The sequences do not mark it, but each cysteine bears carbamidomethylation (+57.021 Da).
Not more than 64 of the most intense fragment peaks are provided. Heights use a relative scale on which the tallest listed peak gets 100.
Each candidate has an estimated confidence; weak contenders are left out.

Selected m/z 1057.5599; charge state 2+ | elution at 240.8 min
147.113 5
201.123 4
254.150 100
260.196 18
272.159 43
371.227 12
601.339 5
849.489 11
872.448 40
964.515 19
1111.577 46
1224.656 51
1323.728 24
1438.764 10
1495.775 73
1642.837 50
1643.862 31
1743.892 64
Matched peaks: {"147.113": "y1", "260.196": "y2", "849.489": "y7", "964.515": "y8", "1111.577": "y9", "1224.656": "y10", "1323.728": "y11", "1438.764": "y12", "1495.775": "y13", "1642.837": "y14", "1743.892": "y15", "872.448": "y15^2", "272.159": "b3", "371.227": "b4", "254.150": "b3-18", "601.339": "b6-18", "201.123": "internal-VT"}
Ranking: {"GTLVTFGDVLFDFNKAELK": "firm, 99%"}
Modifications: none; Theoretical neutral mass: 2113.1096 Da; Error: -2.0 ppm; Explained intensity: 95%; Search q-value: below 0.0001; Protein match: OmpA family protein (PP_1502, Q88MR7); Organism: Pseudomonas putida; Order not fixed by the main ion series: G1-L3, F13-E17

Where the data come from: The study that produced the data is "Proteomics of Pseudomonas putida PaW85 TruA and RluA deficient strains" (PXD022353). Organism of origin: Pseudomonas putida KT2440. Experimental condition: strain: PaW85 (KT2440 isogenic); material: whole cells; genotype: rluA deletion; medium: M9 glucose + casamino acids; time: mid-log phase. Protein cleavage by trypsin. Spectrometer: LTQ Orbitrap XL.